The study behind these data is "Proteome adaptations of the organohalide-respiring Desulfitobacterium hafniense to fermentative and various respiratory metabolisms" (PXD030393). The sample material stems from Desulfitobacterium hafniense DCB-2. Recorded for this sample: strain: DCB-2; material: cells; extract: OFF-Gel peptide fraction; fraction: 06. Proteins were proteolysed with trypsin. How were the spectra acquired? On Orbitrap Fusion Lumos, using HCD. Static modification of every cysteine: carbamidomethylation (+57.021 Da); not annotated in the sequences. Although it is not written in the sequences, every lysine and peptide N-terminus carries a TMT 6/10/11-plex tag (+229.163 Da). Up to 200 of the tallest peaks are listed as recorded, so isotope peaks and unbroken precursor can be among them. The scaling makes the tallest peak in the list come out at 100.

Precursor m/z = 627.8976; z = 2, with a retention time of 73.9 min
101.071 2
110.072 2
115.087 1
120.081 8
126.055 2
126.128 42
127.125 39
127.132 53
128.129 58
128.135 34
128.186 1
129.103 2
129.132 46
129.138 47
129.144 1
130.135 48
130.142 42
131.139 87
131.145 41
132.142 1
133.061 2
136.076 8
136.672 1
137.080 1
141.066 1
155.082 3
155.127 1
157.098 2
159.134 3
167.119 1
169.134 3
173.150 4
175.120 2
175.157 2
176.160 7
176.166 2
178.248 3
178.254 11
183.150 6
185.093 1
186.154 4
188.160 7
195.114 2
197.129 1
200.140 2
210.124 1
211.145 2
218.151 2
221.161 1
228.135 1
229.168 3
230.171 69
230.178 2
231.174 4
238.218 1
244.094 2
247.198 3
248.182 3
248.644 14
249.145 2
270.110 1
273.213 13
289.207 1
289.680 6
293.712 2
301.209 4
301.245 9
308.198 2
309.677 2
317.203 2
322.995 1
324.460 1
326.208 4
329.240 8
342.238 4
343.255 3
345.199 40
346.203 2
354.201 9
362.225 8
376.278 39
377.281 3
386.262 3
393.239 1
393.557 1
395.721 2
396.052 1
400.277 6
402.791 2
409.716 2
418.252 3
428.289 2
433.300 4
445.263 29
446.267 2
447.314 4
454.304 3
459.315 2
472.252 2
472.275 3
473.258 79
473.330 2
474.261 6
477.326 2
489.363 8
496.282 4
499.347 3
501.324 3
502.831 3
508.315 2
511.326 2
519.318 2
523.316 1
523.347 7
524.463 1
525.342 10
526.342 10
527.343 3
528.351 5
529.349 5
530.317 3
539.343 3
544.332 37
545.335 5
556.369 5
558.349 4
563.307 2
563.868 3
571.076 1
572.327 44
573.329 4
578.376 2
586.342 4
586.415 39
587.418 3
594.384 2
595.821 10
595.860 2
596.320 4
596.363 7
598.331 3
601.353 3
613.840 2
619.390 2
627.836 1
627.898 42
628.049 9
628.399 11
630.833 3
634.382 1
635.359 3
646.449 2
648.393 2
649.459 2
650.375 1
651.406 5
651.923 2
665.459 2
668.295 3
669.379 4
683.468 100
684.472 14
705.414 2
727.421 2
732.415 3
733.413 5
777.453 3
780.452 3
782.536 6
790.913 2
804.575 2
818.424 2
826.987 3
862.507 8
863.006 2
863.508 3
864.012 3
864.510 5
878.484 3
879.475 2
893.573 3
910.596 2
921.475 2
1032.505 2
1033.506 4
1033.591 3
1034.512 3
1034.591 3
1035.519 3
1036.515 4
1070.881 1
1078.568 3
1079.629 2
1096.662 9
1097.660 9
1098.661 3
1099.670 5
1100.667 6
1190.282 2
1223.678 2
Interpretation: DQVPPLK (confidence 98%)
Modifications: only the fixed ones; Elemental formula: C52[13C]8H101N11[15N]2O15; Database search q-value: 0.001; Order not shown by the fragments: none
Interpreted peaks:
683.468 y4
131.139 tag reporter
473.258 b2
230.171 whole tag
128.129 tag reporter
127.132 tag reporter
130.135 tag reporter
129.138 tag reporter
129.132 tag reporter
572.327 b3
130.142 tag reporter
126.128 tag reporter
627.898 precursor++
131.145 tag reporter
345.199 b1
127.125 tag reporter
586.415 y3
376.278 y1
544.332 a3
128.135 tag reporter
445.263 a2
684.472 y4 M+1
628.399 precursor++ M+1
489.363 y2
474.261 b2 M+1
782.536 y5
183.150 internal-PL-CO
545.335 a3 M+1
669.379 b4
231.174 whole tag M+1
342.238 y4++
573.329 b3 M+1
377.281 y1 M+1
893.573 y6-NH3
587.418 y3 M+1
169.134 internal-VP-CO
195.114 internal-PP
101.071 imm Q
308.198 internal-PPL
317.203 a1
346.203 b1 M+1
211.145 internal-PL
446.267 a2 M+1
200.140 internal-QV-CO
619.390 precursor-NH3++
910.596 y6
665.459 y4-H2O
228.135 internal-QV
132.142 tag reporter M+1
167.119 internal-PP-CO
129.144 tag reporter
197.129 internal-VP